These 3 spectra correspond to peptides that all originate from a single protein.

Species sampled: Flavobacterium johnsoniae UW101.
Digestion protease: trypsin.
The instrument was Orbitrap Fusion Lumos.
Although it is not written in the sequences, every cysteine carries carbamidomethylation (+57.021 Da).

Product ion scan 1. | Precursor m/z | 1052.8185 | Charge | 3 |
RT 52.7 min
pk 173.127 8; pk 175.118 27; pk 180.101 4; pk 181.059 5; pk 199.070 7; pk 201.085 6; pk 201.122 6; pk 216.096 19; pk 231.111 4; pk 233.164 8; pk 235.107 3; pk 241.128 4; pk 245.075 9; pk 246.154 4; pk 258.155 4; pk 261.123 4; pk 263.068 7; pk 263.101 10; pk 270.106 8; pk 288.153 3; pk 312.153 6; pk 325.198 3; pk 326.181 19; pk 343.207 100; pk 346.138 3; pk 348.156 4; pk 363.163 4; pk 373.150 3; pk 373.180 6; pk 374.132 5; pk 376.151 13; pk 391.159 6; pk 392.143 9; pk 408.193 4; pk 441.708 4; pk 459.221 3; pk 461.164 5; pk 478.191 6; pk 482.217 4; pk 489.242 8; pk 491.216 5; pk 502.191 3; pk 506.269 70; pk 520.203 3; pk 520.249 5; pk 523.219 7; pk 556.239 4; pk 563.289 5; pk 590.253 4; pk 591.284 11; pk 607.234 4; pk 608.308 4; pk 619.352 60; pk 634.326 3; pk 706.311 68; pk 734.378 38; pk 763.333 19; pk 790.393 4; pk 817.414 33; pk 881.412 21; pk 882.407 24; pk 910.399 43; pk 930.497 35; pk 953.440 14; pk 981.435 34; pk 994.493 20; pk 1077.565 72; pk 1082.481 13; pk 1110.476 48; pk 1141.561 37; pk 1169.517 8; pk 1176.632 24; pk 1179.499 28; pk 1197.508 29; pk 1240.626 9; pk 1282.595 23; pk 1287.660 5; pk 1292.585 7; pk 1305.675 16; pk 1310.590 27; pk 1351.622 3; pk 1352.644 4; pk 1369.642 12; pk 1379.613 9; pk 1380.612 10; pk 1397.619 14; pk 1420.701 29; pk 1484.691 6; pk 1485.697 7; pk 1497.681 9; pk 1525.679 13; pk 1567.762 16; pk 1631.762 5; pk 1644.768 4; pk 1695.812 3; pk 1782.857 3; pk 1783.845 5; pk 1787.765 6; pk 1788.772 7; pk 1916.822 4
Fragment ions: 175.118: y1 +R | 246.154: y2 +A | 343.207: y3 +P | 506.269: y4 +Y | 619.352: y5 +I | 734.378: y6 +D | 881.412: y7 +M[+15.9949] | 994.493: y8 +L | 1141.561: y9 +F | 1240.626: y10 +V | 1484.691: y12 +DE | 1631.762: y13 +F | 258.155: b2 +TR | 373.180: b3 +D | 520.249: b4 +F | 591.284: b5 +A | 706.311: b6 +D | 763.333: b7 +G | 910.399: b8 +F | 981.435: b9 +A | 491.216: b9(2+) | 1110.476: b10 +E | 1197.508: b11 +S | 1310.590: b12 +L | 1397.619: b13 +S | 1525.679: b14 +Q | 1787.765: b16 +FD | 1916.822: b17 +E | 325.198: y3-H2O | 326.181: y3-NH3 | 489.242: y4-NH3 | 817.414: y7-CH4SO | 930.497: y8-CH4SO | 1077.565: y9-CH4SO | 1176.632: y10-CH4SO | 1305.675: y11-CH4SO | 1352.644: y11-NH3 | 1420.701: y12-CH4SO | 1567.762: y13-CH4SO | 1782.857: y15-CH4SO | 241.128: b2-NH3 | 482.217: b9-H2O(2+) | 1179.499: b11-H2O | 590.253: b11-H2O(2+) | 1292.585: b12-H2O | 1379.613: b13-H2O | 563.289: a5 | 882.407: a8 | 953.440: a9 | 1082.481: a10 | 1169.517: a11 | 1282.595: a12 | 1497.681: a14 | 173.127: SL-CO internal | 201.085: AE internal | 201.122: SL internal | 216.096: SQ internal | 235.107: DF-CO internal | 245.075: DE internal | 261.123: LM[+15.9949] internal | 263.068: M[+15.9949]D internal | 263.101: DF internal | 288.153: SLS internal | 363.163: SQF internal | 374.132: FDE-H2O internal | 376.151: LM[+15.9949]D internal | 391.159: QFD internal | 392.143: FDE internal | 408.193: FLM[+15.9949] internal | 478.191: SQFD internal | 520.203: QFDE internal | 523.219: FLM[+15.9949]D internal | 1380.612: b13-H2O M+1 | 1485.697: y12 M+1 | 1788.772: b16 M+1
Interpretation: TRDFADGFAESLSQFDEVFLM[+15.9949]DIYPAR
Match confidence: almost certain

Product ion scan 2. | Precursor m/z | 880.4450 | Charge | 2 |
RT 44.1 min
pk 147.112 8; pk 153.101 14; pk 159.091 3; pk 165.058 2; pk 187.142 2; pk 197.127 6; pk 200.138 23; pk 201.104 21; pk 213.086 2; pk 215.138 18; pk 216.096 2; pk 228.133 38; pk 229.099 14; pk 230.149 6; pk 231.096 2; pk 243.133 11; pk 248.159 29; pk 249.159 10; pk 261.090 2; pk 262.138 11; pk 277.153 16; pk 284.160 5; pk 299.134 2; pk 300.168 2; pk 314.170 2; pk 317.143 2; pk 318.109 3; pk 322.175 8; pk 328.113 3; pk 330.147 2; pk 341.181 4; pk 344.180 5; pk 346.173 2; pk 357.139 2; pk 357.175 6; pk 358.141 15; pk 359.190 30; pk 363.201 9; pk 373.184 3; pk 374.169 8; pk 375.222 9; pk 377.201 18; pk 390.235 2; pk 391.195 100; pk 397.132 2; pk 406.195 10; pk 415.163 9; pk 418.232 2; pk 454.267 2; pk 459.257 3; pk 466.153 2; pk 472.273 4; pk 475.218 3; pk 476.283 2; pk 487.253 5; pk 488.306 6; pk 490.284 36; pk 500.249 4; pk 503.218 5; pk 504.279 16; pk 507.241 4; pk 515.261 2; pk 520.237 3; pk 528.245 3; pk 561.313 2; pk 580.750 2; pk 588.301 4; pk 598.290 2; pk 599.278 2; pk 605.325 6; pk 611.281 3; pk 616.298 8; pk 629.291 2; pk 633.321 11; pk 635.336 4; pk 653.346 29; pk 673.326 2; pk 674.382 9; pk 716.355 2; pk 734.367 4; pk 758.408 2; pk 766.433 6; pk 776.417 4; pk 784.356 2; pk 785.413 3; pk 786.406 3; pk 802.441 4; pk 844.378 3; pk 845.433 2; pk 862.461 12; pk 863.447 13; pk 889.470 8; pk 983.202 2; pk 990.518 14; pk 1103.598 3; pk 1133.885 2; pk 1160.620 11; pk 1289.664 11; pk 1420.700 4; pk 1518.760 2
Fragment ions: 147.112: y1 +K | 262.138: y2 +D | 375.222: y3 +L | 488.306: y4 +L | 674.382: y5 +W | 802.441: y6 +Q | 889.470: y7 +S | 990.518: y8 +T | 1103.598: y9 +I | 1160.620: y10 +G | 1289.664: y11 +E | 1420.700: y12 +M | 243.133: b2 +EL | 785.413: y6-NH3 | 487.253: y8-NH3(2+) | 322.175: b3-H2O | 215.138: a2 | 159.091: Imm-W
Interpretation: ELPMEGITSQWLLDK
Match confidence: almost certain

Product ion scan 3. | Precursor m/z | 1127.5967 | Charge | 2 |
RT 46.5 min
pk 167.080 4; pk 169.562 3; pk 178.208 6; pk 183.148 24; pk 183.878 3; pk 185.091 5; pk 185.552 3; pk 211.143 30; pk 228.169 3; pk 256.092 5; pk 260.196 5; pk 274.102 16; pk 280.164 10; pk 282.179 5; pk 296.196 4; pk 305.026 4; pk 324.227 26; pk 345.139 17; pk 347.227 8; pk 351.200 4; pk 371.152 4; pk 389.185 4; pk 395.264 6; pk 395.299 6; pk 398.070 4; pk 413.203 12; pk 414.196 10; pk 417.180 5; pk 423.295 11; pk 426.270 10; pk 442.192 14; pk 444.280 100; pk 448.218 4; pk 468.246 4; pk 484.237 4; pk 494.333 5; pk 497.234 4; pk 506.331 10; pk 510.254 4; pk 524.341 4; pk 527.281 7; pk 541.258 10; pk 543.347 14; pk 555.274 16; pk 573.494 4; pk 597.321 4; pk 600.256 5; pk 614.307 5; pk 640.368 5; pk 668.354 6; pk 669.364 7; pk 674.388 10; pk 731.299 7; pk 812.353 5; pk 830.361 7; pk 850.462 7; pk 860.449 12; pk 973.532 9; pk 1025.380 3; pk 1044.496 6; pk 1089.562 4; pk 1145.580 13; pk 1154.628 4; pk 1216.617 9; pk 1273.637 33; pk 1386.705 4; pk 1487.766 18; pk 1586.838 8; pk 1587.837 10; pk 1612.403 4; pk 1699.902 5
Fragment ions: 260.196: y2 +IK | 347.227: y3 +S | 444.280: y4 +P | 543.347: y5 +V | 674.388: y6 +M | 860.449: y8 +GE | 973.532: y9 +I | 1145.580: y11 +GD | 1216.617: y12 +A | 1273.637: y13 +G | 1487.766: y15 +TI | 1586.838: y16 +V | 850.462: y17(2+) +I | 274.102: b3 +ASD | 345.139: b4 +A | 442.192: b5 +P | 555.274: b6 +I | 668.354: b7 +I | 426.270: y4-H2O | 256.092: b3-H2O | 414.196: a5 | 527.281: a6 | 167.080: PS-H2O internal | 183.148: PI-CO internal | 185.091: PS internal | 211.143: PI internal | 282.179: API internal | 324.227: PII internal | 371.152: SDAP internal | 395.264: APII internal | 417.180: GEMV internal | 423.295: PIIV internal | 524.341: PIIVT internal | 1587.837: y16 M+1
Interpretation: ASDAPIIVTIGAGDIGEMVPSIK
Match confidence: almost certain

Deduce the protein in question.
UDP-N-acetylmuramate--L-alanine ligase (murC, A5FIY4).

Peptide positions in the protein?
TRDFADGFAESLSQFDEVFLMDIYPAR (359-385), ELPMEGITSQWLLDK (386-400), ASDAPIIVTIGAGDIGEMVPSIK (420-442).

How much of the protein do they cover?
They cover 65 of 449 residues (14%).